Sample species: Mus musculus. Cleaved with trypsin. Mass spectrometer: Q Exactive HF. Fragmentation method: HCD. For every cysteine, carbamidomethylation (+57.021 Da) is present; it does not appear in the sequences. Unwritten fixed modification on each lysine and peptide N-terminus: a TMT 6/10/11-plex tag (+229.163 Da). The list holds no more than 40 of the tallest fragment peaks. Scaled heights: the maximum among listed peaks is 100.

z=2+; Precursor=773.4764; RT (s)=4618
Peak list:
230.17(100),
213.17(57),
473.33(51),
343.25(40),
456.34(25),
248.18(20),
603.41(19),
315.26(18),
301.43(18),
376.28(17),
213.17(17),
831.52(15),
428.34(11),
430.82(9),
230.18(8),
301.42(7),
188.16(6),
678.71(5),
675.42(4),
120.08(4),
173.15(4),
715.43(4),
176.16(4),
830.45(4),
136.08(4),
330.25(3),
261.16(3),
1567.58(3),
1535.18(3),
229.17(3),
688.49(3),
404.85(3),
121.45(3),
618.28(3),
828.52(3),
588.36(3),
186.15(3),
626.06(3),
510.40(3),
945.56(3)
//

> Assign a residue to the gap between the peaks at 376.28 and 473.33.
They sit 97.05 apart, and that matches proline (P) (residue mass 97.05).

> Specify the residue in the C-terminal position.
Lysine, K.

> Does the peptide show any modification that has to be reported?
Negative.

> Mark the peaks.
120.08 imm F, 230.17 whole tag, 261.16 IF internal, 315.26 a1, 343.25 b1, 376.28 y1, 428.34 a2, 456.34 b2, 473.33 y2, 603.41 b3, 715.43 y4, 830.45 y5, 831.52 b5, 945.56 b6

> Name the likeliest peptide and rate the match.
LIFIDNQPK
P(correct): 99%